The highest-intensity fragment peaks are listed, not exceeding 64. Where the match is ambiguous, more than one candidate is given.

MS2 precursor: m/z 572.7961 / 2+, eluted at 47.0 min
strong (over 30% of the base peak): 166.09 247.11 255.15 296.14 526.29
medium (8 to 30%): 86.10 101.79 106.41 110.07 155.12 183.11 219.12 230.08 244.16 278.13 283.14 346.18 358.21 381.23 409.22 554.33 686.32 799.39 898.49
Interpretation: VM(ox)VIC(cam)PANPK [very high]
Modifications: oxidation on M2 and carbamidomethylation on C5; Formula: C49H85N13O14S2; Calculated mass: 1143.5780 Da; Share of listed intensity explained: 47%; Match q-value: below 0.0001; Protein match: Large ribosomal subunit protein bL36 (rpmJ, P0A495); Position in protein: 23-32; Protein's organism: Streptococcus pneumoniae; Observed mass: 1143.578 Da; Residues whose order the peaks leave open: V1-M2, P6-A7, P9-K10
Interpreted peaks: 244.16 is y2, 358.21 is y3, 526.29 is y5, 686.32 is y6, 799.39 is y7, 898.49 is y8, 247.11 is b2, 346.18 is b3, 183.11 is b2-CH4SO, 219.12 is a2, 283.14 is int. PAN, 86.10 is L/I immonium

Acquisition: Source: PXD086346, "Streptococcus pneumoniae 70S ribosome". The sample is from Streptococcus pneumoniae TIGR4. Experimental condition: strain: TIGR4; material: purified 70S ribosome; extract: in-gel trypsin digest, three gel slices. The digesting enzyme was trypsin. The instrument in this experiment was Q Exactive HF.